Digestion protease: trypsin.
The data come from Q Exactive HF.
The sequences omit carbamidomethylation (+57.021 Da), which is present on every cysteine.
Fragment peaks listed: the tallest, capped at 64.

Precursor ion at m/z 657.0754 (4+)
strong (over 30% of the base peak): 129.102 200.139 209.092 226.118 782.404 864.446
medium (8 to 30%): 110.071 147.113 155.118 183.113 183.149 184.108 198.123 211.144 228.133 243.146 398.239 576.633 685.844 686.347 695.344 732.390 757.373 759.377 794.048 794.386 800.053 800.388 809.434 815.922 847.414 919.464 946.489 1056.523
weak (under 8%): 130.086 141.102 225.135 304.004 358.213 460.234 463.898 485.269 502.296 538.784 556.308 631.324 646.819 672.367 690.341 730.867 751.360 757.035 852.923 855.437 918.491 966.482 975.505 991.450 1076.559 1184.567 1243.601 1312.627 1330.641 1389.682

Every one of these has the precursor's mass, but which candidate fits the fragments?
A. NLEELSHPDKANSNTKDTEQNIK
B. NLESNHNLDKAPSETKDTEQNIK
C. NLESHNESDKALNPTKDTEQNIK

Option B. How many b and y ions does each candidate match? 12 for A, 16 for B and 11 for C.

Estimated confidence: secure, 99%
Peaks accounted for: 147.113 y1, 502.296 y4, 732.390 y6, 847.414 y7, 975.505 y8, 1076.559 y9, 538.784 y9^2, 646.819 y11^2, 1389.682 y12, 695.344 y12^2, 463.898 y12^3, 730.867 y13^2, 757.035 y20^3, 800.053 y21^3, 228.133 b2, 751.360 b20^3, 129.102 y1-H2O, 130.086 y1-NH3, 485.269 y4-NH3, 686.347 y12-H2O^2, 200.139 a2, 110.071 immonium H, 757.373 y20^3 iso1, 800.388 y21^3 iso1
Further peaks fit a co-eluting peptide: NKPIFSVQHHPEASPGPK, charge 3, m/z 657.35; its peaks: 243.146 b2, 398.239 y4, 556.308 y6, 782.404 y8, 919.464 y9, 1056.523 y10